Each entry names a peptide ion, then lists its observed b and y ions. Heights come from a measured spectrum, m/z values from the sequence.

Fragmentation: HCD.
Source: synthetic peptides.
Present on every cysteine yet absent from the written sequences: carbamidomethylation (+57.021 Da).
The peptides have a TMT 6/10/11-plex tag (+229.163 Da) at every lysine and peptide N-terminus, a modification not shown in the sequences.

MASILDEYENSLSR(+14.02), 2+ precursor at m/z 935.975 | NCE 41
* 189.135 : 790 [y1]
* 276.167 : 80 [y2]
* 361.211 : 820 [b1]
* 389.251 : 130 [y3]
* 432.248 : 610 [b2]
* 476.283 : 110 [y4]
* 519.280 : 1000 [b3]
* 590.326 : 270 [y5]
* 632.364 : 500 [b4]
* 745.448 : 330 [b5]
* 860.475 : 550 [b6]
* 882.432 : 130 [y7]
* 989.518 : 470 [b7]
* 1011.474 : 420 [y8]
* 1152.581 : 110 [b8]
* 1439.701 : 90 [y12]

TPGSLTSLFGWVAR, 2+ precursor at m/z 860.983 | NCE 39
* 175.119 : 230 [y1]
* 246.156 : 50 [y2]
* 331.218 : 1000 [b1]
* 345.224 : 40 [y3]
* 485.292 : 40 [b3]
* 531.304 : 20 [y4]
* 572.324 : 70 [b4]
* 588.325 : 70 [y5]
* 685.408 : 50 [b5]
* 695.878 : 30 [y13++]
* 735.394 : 70 [y6]
* 786.456 : 40 [b6]
* 848.478 : 40 [y7]
* 873.488 : 60 [b7]
* 935.510 : 70 [y8]
* 986.572 : 50 [b8]
* 1036.557 : 80 [y9]
* 1133.640 : 30 [b9]
* 1149.641 : 40 [y10]
* 1190.662 : 70 [b10]
* 1236.674 : 20 [y11]
* 1293.695 : 50 [y12]
* 1376.741 : 10 [b11]
* 1390.748 : 420 [y13]
* 1546.847 : 10 [b13]

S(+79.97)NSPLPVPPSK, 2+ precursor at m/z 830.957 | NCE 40
* 376.276 : 120 [y1]
* 397.169 : 50 [b1]
* 463.308 : 70 [y2]
* 511.211 : 10 [b2]
* 560.361 : 270 [y3]
* 598.244 : 30 [b3]
* 657.413 : 1000 [y4]
* 756.482 : 20 [y5]
* 808.380 : 50 [b5]
* 853.534 : 60 [y6]
* 1004.502 : 20 [b7]

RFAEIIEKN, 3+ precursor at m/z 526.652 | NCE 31
* 133.061 : 150 [y1]
* 367.213 : 970 [b4++]
* 423.268 : 120 [y5++]
* 423.755 : 400 [b5++]
* 480.297 : 500 [b6++]
* 490.319 : 740 [y2]
* 544.819 : 690 [b7++]
* 619.361 : 1000 [y3]
* 723.448 : 110 [b8++]
* 732.445 : 600 [y4]
* 733.419 : 440 [b4]
* 845.529 : 240 [y5]
* 846.503 : 400 [b5]
* 959.588 : 180 [b6]
* 1045.609 : 60 [y7]
* 1088.630 : 80 [b7]

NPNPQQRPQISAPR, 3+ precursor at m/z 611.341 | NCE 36
* 175.119 : 220 [y1]
* 272.172 : 100 [y2]
* 343.209 : 70 [y3]
* 344.213 : 690 [b1]
* 384.722 : 80 [y7++]
* 430.241 : 90 [y4]
* 441.266 : 40 [b2]
* 462.772 : 20 [y8++]
* 526.802 : 40 [y9++]
* 532.794 : 200 [b7++]
* 543.325 : 80 [y5]
* 555.309 : 470 [b3]
* 590.831 : 10 [y10++]
* 639.357 : 220 [y11++]
* 645.349 : 80 [b9++]
* 652.362 : 10 [b4]
* 671.383 : 50 [y6]
* 696.379 : 40 [y12++]
* 701.891 : 70 [b10++]
* 744.905 : 950 [y13++]
* 745.407 : 1000 [b11++]
* 768.436 : 630 [y7]
* 780.420 : 110 [b5]
* 780.926 : 360 [b12++]
* 829.452 : 120 [b13++]

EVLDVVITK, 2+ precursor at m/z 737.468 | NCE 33
* 359.213 : 490 [b1]
* 376.276 : 410 [y1]
* 458.281 : 430 [b2]
* 477.323 : 450 [y2]
* 571.365 : 300 [b3]
* 590.407 : 430 [y3]
* 686.392 : 1000 [b4]
* 689.476 : 430 [y4]
* 785.461 : 430 [b5]
* 788.544 : 510 [y5]
* 884.529 : 450 [b6]
* 903.571 : 260 [y6]
* 997.613 : 190 [b7]
* 1016.655 : 260 [y7]
* 1098.661 : 70 [b8]
* 1115.724 : 180 [y8]

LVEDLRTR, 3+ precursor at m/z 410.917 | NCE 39
* 175.119 : 90 [y1]
* 216.638 : 20 [y3++]
* 273.180 : 1000 [y4++]
* 276.167 : 110 [y2]
* 330.693 : 20 [y5++]
* 343.254 : 180 [b1]
* 442.323 : 80 [b2]
* 444.749 : 20 [y7++]
* 571.365 : 40 [b3]
* 686.392 : 100 [b4]

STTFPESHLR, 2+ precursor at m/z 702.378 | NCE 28
* 175.119 : 630 [y1]
* 317.202 : 340 [b1]
* 418.250 : 190 [b2]
* 512.294 : 1000 [y4]
* 519.298 : 250 [b3]
* 558.780 : 270 [b8++]
* 615.322 : 250 [b9++]
* 666.366 : 370 [b4]
* 738.389 : 470 [y6]
* 885.458 : 160 [y7]
* 892.461 : 690 [b6]
* 979.493 : 220 [b7]
* 1087.553 : 230 [y9]
* 1116.552 : 150 [b8]
* 1229.636 : 300 [b9]

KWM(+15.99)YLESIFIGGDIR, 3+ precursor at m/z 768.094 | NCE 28
* 175.119 : 103 [y1]
* 288.203 : 1000 [y2]
* 294.218 : 41 [b1++]
* 387.257 : 52 [b2++]
* 460.775 : 72 [b3++]
* 517.273 : 82 [y5]
* 542.307 : 72 [b4++]
* 587.428 : 31 [b1]
* 598.849 : 93 [b5++]
* 630.357 : 82 [y6]
* 663.370 : 144 [b6++]
* 706.886 : 165 [b7++]
* 763.428 : 186 [b8++]
* 773.507 : 21 [b2]
* 777.425 : 155 [y7]
* 836.962 : 175 [b9++]
* 890.509 : 62 [y8]
* 893.504 : 72 [b10++]
* 922.015 : 21 [b11++]
* 950.526 : 21 [b12++]
* 977.541 : 134 [y9]
* 1008.039 : 351 [b13++]
* 1064.581 : 10 [b14++]
* 1106.584 : 93 [y10]
* 1219.668 : 52 [y11]
* 1325.733 : 21 [b6]
* 1382.731 : 41 [y12]

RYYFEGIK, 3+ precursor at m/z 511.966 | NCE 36
* 193.639 : 120 [b1++]
* 245.184 : 30 [y2++]
* 275.171 : 60 [b2++]
* 356.703 : 100 [b3++]
* 376.276 : 990 [y1]
* 386.271 : 100 [b1]
* 430.237 : 80 [b4++]
* 489.360 : 220 [y2]
* 494.758 : 330 [b5++]
* 523.269 : 260 [b6++]
* 546.381 : 1000 [y3]
* 549.335 : 20 [b2]
* 579.811 : 70 [b7++]
* 675.424 : 430 [y4]
* 712.398 : 110 [b3]
* 822.492 : 160 [y5]
* 859.466 : 70 [b4]
* 985.556 : 50 [y6]
* 988.509 : 120 [b5]
* 1045.530 : 250 [b6]
* 1148.619 : 50 [y7]
* 1158.615 : 90 [b7]

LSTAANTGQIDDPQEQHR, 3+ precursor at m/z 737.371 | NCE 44
* 175.119 : 450 [y1]
* 312.178 : 130 [y2]
* 343.254 : 290 [b1]
* 397.699 : 40 [y6++]
* 430.286 : 300 [b2]
* 440.236 : 170 [y3]
* 531.334 : 570 [b3]
* 569.279 : 140 [y4]
* 602.371 : 940 [b4]
* 673.408 : 640 [b5]
* 697.338 : 120 [y5]
* 787.451 : 310 [b6]
* 794.390 : 1000 [y6]
* 888.499 : 60 [b7]
* 909.417 : 50 [y7]
* 945.520 : 80 [b8]
* 1024.444 : 60 [y8]
* 1073.579 : 30 [b9]
* 1137.528 : 20 [y9]

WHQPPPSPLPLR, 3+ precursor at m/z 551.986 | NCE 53
* 175.119 : 440 [y1]
* 193.132 : 20 [y3++]
* 277.158 : 160 [b2++]
* 288.203 : 20 [y2]
* 341.187 : 190 [b3++]
* 385.256 : 380 [y3]
* 390.242 : 20 [y7++]
* 416.250 : 1000 [b1]
* 438.769 : 30 [y8++]
* 498.340 : 70 [y4]
* 553.308 : 730 [b2]
* 595.393 : 370 [y5]
* 681.367 : 90 [b3]
* 682.425 : 190 [y6]
* 779.477 : 380 [y7]
* 876.530 : 130 [y8]
* 973.583 : 40 [y9]

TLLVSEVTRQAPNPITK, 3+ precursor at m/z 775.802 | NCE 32
* 331.218 : 731 [b1]
* 344.234 : 194 [y4++]
* 376.276 : 537 [y1]
* 401.255 : 45 [y5++]
* 444.302 : 702 [b2]
* 449.782 : 492 [y6++]
* 477.323 : 642 [y2]
* 485.300 : 60 [y7++]
* 557.386 : 776 [b3]
* 590.407 : 75 [y3]
* 614.877 : 642 [b9++]
* 627.380 : 104 [y9++]
* 656.454 : 597 [b4]
* 677.904 : 134 [y10++]
* 678.906 : 299 [b10++]
* 687.460 : 866 [y4]
* 714.425 : 806 [b11++]
* 727.438 : 702 [y11++]
* 743.486 : 134 [b5]
* 762.951 : 119 [b12++]
* 791.959 : 194 [y12++]
* 801.503 : 119 [y5]
* 819.972 : 851 [b13++]
* 835.475 : 1000 [y13++]
* 868.499 : 60 [b14++]
* 872.529 : 388 [b6]
* 885.010 : 836 [y14++]
* 898.556 : 731 [y6]
* 925.041 : 224 [b15++]
* 941.552 : 627 [y15++]
* 969.593 : 134 [y7]
* 971.597 : 194 [b7]
* 975.565 : 179 [b16++]
* 998.094 : 552 [y16++]
* 1072.645 : 60 [b8]
* 1097.652 : 149 [y8]

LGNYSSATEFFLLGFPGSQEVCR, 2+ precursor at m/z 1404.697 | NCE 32
* 175.119 : 170 [y1]
* 335.150 : 80 [y2]
* 343.254 : 250 [b1]
* 400.276 : 100 [b2]
* 434.218 : 110 [y3]
* 514.319 : 250 [b3]
* 563.261 : 60 [y4]
* 677.382 : 180 [b4]
* 691.319 : 70 [y5]
* 764.414 : 250 [b5]
* 851.446 : 160 [b6]
* 922.483 : 230 [b7]
* 932.425 : 1000 [y8]
* 1023.531 : 180 [b8]
* 1079.494 : 170 [y9]
* 1136.515 : 630 [y10]
* 1152.573 : 270 [b9]
* 1249.599 : 250 [y11]
* 1299.642 : 220 [b10]
* 1362.683 : 140 [y12]
* 1446.710 : 100 [b11]
* 1509.752 : 110 [y13]
* 1559.794 : 160 [b12]
* 1672.878 : 120 [b13]
* 1729.900 : 50 [b14]